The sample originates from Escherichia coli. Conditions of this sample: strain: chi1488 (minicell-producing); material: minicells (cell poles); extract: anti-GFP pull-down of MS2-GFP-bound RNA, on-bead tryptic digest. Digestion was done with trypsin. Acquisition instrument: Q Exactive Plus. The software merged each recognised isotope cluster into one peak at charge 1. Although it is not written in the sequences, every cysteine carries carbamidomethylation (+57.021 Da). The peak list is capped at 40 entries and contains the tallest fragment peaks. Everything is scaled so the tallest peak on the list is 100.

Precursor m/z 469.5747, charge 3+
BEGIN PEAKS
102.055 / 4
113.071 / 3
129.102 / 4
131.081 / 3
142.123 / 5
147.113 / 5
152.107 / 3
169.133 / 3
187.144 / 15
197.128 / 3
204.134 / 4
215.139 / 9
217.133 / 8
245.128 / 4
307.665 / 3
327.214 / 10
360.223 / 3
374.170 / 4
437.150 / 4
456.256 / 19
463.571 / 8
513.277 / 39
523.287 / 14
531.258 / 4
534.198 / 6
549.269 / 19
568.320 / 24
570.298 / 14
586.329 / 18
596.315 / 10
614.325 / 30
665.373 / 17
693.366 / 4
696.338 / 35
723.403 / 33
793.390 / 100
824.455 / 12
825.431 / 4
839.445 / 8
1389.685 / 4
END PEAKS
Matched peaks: {"y1 +K": 147.11, "y4 +ECL": 549.27, "y5 +F": 696.34, "y6 +P": 793.39, "b3 +RAV": 327.21, "b4 +E": 456.26, "b5 +G": 513.28, "b6 +T": 614.33, "b6^2": 307.67, "y1-18": 129.10, "y4-18": 531.26, "b6-18": 596.32, "b7-18": 693.37, "a6": 586.33, "precursor-18^3": 463.57, "internal-PF-28": 217.13, "internal-PF": 245.13, "internal-PFE": 374.17, "internal-FEC": 437.15, "internal-PFEC": 534.20, "immonium E": 102.06}
Top candidate: RAVEGTPFECLK, probability 99%
PTMs: only the fixed ones | Monoisotopic mass: 1405.7024 Da | Precursor mass error: -0.1 ppm | Explained intensity: 65% | Bond coverage: 7 of 11 | Protein's organism: Escherichia coli | Neutral mass: 1405.702 Da